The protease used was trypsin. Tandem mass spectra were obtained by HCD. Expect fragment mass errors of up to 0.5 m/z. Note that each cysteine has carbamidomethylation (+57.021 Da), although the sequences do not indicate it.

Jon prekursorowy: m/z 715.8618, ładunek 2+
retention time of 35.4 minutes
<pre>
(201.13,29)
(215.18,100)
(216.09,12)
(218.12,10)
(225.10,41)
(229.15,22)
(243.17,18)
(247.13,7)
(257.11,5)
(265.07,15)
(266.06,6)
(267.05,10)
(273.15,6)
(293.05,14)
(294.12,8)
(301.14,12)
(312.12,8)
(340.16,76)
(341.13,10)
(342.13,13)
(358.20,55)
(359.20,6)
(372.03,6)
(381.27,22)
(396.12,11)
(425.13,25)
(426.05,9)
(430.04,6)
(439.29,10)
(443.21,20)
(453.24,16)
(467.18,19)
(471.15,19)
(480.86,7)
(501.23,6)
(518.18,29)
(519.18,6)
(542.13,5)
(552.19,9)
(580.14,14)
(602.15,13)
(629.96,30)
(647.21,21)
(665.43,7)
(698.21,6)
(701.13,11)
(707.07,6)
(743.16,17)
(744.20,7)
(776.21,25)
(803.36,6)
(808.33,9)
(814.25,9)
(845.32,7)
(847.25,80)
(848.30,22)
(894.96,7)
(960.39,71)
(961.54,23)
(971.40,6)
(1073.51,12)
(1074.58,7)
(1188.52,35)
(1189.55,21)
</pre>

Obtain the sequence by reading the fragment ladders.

In neutral form, the 2+ precursor at m/z 715.8618 has a mass of 1429.709 Da.

y ions in order from the C-terminus, measured from water plus a proton (19.018):
y2 218.12: +199.10 = a gap that may be A + K/Q (this step gives no order)
y3 381.27: +163.15 = Y
y4 518.18: +136.91 = H
y5 647.21: +129.03 = E
y6 776.21: +129.00 = E
y7 847.25: +71.04 = A
y8 960.39: +113.14 = L/I
y9 1073.51: +113.12 = L/I
y10 1188.52: +115.01 = D
Subtracting the last y ion from MH+: 242.20 = a gap that may be E + L/I, or K/Q + N (this step gives no order)

The b ions, taken from the N-terminus, build up from a proton (1.007):
b2 243.17: +242.16 = a gap that may be E + L/I, or K/Q + N (this step gives no order)
b3 358.20: +115.03 = D
b4 471.15: +112.95 = L/I

Reading, N- to C-terminus: {242.16}DLLAEEHY{199.10} (unresolved stretches are given as masses). Read L as L or I.

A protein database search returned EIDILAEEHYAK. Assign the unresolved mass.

242.16 = EI (calculated 242.127)
199.10 = AK (calculated 199.132)
Total: 1429.709 Da calculated, 1429.709 Da from the precursor.

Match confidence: 0.99
What each peak is:
215.18: a2+
847.25: y7+
340.16: b3-H2O+
960.39: y8+
358.20: b3+
225.10: b2-H2O+
1188.52: y10+
201.13: y2-NH3+
518.18: y4+
776.21: y6+
961.54: y8+ M+1
848.30: y7+ M+1
381.27: y3+
1189.55: y10+ M+1
647.21: y5+
443.21: a4+
471.15: b4+
243.17: b2+
453.24: b4-H2O+
1073.51: y9+
218.12: y2+
480.86: y8++
1074.58: y9+ M+1
519.18: y4+ M+1
359.20: b3+ M+1
501.23: y4-NH3+